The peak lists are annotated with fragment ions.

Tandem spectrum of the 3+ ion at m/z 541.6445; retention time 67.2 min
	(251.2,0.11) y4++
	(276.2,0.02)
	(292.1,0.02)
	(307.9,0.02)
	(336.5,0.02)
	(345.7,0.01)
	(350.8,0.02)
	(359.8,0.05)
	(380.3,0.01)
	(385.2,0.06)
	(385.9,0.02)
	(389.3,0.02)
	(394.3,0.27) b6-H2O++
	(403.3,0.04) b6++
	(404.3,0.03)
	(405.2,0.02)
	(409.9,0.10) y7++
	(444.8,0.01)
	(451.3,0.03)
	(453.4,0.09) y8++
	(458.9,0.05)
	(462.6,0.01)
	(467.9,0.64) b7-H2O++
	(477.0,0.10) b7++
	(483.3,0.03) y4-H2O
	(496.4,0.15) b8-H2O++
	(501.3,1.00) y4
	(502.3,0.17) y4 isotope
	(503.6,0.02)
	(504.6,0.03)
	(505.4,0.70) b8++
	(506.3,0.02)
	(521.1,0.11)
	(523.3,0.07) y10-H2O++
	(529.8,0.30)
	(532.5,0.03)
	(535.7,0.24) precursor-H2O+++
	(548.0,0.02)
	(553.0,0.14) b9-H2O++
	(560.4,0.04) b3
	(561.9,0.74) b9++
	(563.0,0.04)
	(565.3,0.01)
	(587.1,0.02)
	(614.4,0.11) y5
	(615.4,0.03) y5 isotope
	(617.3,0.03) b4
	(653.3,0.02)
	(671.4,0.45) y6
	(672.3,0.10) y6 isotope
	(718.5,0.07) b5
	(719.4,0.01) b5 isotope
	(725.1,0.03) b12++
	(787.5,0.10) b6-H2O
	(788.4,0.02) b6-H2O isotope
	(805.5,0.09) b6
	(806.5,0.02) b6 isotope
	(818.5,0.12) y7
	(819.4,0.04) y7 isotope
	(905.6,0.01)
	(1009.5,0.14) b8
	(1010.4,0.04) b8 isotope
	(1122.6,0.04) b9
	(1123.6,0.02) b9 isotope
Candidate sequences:
1. (+304.21)-VGVGTSFGLPQTR	0.99
Mods: a TMTpro tag on the N-terminus; Formula: C66[13C]7H120N18[15N]2O21; Theoretical neutral mass: 1621.9112 Da; Error: +0.3 ppm; Matched intensity: 85%; Bond coverage: 8 of 12; Source protein: Lipopolysaccharide-responsive and beige-like anchor protein (LRBA, P50851); Protein positions: 2183-2195; Observed mass: 1621.912 Da; Residues the ladder does not order: V1-V3, P10-T12

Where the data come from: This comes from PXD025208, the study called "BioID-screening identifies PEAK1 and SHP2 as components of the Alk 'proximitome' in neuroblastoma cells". Source species: Homo sapiens. Sample details: strain: neuroblastoma cell line expressing inducible ALK-BirA*; material: cells; extract: streptavidin pull-down of biotinylated proteins. The sample was digested using trypsin. Acquisition: CID on Orbitrap Fusion Lumos. Fragments were measured at unit resolution, so match them within 0.5 m/z.